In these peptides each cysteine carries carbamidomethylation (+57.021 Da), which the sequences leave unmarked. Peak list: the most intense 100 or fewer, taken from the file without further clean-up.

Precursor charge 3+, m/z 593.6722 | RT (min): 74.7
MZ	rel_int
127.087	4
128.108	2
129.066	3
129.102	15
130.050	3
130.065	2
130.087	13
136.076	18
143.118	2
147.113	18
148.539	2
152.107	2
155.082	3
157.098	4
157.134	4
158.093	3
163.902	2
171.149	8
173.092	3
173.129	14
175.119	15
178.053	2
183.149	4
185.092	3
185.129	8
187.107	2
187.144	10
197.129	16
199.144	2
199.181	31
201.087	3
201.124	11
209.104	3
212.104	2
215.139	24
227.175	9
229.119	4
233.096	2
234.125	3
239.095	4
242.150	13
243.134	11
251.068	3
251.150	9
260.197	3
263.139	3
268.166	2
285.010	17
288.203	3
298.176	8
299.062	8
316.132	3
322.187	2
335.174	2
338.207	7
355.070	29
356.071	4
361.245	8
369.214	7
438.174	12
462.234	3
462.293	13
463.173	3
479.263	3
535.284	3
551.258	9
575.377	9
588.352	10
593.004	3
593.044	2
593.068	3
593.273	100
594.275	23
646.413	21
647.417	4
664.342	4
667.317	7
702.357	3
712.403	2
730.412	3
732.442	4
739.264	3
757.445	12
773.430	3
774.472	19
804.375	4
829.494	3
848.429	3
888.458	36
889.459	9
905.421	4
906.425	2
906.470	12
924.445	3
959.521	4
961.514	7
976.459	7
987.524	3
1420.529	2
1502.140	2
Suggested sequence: ELLLHANDVQALTTIK (99%)
Molecular formula: C79H135N21O25; Bond coverage: 10 of 15; Measured neutral mass: 1777.995 Da
What each peak is: 147.113: y1 +K, 260.197: y2 +I, 361.245: y3 +T, 462.293: y4 +T, 575.377: y5 +L, 646.413: y6 +A, 774.472: y7 +Q, 712.403: y13++, 243.134: b2 +EL, 906.470: b8, 129.102: y1-H2O, 130.087: y1-NH3, 757.445: y7-NH3, 338.207: b3-H2O, 588.352: b5-H2O, 773.430: b7-H2O, 888.458: b8-H2O, 987.524: b9-H2O, 215.139: a2, 322.187: internal LHA, 438.174: internal HAND, 647.417: y6 M+1, 889.459: b8-H2O M+1

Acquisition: Enzyme used for proteolysis: trypsin. Instrument for these spectra: Q Exactive.